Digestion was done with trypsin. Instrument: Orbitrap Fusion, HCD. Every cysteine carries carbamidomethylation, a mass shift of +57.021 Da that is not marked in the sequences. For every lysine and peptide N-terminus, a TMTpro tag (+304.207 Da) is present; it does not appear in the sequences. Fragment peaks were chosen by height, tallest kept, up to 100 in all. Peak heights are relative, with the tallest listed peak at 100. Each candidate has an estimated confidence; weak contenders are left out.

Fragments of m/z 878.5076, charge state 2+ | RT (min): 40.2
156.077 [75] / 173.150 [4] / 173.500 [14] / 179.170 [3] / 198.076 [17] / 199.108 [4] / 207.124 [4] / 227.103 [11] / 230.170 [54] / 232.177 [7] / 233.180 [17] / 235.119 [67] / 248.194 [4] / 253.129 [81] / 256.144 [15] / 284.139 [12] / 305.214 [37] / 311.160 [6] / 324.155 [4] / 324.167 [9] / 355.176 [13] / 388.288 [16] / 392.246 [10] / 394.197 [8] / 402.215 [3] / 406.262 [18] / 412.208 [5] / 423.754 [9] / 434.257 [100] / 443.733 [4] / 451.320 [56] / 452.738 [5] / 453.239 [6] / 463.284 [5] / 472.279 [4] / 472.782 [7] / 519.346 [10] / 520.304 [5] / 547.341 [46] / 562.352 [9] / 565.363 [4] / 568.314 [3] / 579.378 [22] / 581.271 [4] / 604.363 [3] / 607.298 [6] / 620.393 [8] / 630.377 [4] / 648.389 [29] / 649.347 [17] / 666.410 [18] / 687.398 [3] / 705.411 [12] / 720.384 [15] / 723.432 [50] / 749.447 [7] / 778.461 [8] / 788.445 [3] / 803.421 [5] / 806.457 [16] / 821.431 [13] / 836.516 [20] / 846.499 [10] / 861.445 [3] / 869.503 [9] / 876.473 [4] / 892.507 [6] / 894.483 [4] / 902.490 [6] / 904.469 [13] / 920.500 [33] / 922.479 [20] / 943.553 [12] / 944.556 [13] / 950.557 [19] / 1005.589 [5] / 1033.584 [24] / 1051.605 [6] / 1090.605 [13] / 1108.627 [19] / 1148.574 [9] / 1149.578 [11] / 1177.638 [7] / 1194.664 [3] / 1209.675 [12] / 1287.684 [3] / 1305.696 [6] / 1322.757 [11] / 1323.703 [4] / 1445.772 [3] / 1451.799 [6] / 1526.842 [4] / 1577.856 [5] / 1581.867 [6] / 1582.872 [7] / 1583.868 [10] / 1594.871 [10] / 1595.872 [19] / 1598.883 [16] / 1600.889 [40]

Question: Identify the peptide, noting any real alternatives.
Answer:
1. ELTGTNLGSQK | 0.99

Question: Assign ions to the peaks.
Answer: y1 +K (451.320); y2 +Q (579.378); y3 +S (666.410); y4 +G (723.432); y5 +L (836.516); y6 +N (950.557); y7 +T (1051.605); y8 +G (1108.627); y9 +T (1209.675); y10 +L (1322.757); b1 +E (434.257); b2 +L (547.341); b3 +T (648.389); b4 +G (705.411); b5 +T (806.457); b6 +N (920.500); b7 +L (1033.584); b8 +G (1090.605); b9 +S (1177.638); b10 +Q (1305.696); y2-NH3 (562.352); b3-H2O (630.377); b4-H2O (687.398); b5-H2O (788.445); b6-H2O (902.490); b10-H2O (1287.684); a1 (406.262); a2 (519.346); a3 (620.393); a5 (778.461); a6 (892.507); a7 (1005.589); precursor-H2O^2 (869.503); cleaved tag (305.214)

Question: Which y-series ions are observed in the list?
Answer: y1, y2, y3, y4, y5, y6, y7, y8, y9 and y10.

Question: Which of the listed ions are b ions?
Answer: b1, b2, b3, b4, b5, b6, b7, b8, b9 and b10.

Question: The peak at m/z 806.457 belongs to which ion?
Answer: Assignment for m/z 806.457: b5, i.e. the first 5 residues (ELTGT), charge 1+.